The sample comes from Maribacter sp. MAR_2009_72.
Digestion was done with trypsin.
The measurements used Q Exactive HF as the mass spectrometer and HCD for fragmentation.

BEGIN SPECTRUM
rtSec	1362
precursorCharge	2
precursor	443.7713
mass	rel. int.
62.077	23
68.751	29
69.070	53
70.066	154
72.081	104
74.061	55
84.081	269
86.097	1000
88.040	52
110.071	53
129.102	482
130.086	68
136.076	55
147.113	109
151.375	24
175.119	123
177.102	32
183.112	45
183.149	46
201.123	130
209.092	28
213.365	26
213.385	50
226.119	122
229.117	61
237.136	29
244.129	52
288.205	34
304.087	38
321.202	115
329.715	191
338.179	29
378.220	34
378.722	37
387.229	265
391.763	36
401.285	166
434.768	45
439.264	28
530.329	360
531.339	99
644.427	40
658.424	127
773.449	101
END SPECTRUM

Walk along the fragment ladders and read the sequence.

At charge 2+, a precursor m/z of 443.7713 gives a neutral mass of 885.528 Da.

y series, reading in from the C-terminus, initial value water plus a proton (19.018):
y1 175.119: +156.101 = R
y2 288.205: +113.086 = L/I
y3 401.285: +113.080 = L/I
y4 530.329: +129.044 = E
y5 658.424: +128.095 = K
y6 773.449: +115.025 = D
From: last y ion; to: whole peptide (MH+); difference: 113.09 = L/I

The sequence assigned to this spectrum is IDKELIR, and its computed mass is 885.528 Da. Caveat: nothing in these steps tells L from I.

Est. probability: 99%
Explained peaks: 175.119 y1+, 288.205 y2+, 401.285 y3+, 530.329 y4+, 658.424 y5+, 329.715 y5++, 773.449 y6+, 387.229 y6++, 229.117 b2+, 321.202 y5-NH3++, 378.220 y6-H2O++, 201.123 a2+, 434.768 precursor-H2O++, 244.129 internal DK, 84.081 Imm-K-NH3, 86.097 Imm-L/I, 88.040 Imm-D